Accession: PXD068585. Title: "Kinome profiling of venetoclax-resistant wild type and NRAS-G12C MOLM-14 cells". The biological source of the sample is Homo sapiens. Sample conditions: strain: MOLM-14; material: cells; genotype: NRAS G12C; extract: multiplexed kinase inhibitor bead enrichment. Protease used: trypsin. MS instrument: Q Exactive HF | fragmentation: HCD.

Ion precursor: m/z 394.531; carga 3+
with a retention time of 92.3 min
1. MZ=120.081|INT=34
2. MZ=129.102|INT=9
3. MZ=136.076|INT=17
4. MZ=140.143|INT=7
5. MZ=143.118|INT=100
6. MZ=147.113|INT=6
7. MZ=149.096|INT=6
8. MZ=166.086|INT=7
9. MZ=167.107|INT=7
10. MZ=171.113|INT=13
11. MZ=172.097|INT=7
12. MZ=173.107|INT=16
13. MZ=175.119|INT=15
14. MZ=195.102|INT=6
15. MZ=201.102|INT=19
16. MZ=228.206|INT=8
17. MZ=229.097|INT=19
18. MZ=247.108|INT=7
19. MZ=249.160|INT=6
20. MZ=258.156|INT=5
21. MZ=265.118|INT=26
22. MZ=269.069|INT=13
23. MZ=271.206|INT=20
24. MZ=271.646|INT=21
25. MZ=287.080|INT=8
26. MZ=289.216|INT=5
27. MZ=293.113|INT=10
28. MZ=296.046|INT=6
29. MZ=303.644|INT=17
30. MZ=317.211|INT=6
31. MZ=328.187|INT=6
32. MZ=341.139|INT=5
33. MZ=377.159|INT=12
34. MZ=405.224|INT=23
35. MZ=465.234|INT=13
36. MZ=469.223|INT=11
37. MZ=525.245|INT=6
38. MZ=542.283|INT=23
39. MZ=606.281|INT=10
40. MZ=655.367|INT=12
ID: GLEYLHFM(ox)R
Confidence: high
Modified residues: oxidation on M8
Elemental formula: C54H80N14O14S
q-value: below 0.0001
Neutral mass: 1180.571 Da
Stretches of unproven order: G1-L2, E3-L5, F7-M8
Assignments: 175.119 [y1 +R], 469.223 [y3 +FM(ox)], 606.281 [y4 +H], 303.644 [y4++], 171.113 [b2 +GL], 258.156 [y2-CH4SO], 405.224 [y3-CH4SO], 542.283 [y4-CH4SO], 271.646 [y4-CH4SO++], 655.367 [y5-CH4SO], 143.118 [a2], 120.081 [imm. F], 136.076 [imm. Y]